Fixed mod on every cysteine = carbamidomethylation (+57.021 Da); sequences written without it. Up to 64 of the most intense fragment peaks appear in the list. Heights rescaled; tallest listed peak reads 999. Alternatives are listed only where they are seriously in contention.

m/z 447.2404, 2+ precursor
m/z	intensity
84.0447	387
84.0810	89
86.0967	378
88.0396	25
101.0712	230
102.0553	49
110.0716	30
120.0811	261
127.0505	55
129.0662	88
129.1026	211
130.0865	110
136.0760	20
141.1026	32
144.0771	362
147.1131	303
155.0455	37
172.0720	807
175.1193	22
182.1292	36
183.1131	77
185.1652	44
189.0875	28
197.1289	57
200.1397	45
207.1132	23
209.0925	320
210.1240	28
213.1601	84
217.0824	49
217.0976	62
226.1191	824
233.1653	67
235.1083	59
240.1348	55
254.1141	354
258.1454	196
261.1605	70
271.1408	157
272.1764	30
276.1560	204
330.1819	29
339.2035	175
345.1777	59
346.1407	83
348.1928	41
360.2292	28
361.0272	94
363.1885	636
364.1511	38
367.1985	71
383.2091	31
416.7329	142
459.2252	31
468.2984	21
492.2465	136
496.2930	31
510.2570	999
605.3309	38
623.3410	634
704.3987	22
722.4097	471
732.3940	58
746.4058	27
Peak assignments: no assignments
Putative peptide: unassigned
Measured neutral mass: 892.466 Da

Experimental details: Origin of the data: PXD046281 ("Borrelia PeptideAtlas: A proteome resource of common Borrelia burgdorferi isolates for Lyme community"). The sample analysed here came from Borreliella burgdorferi.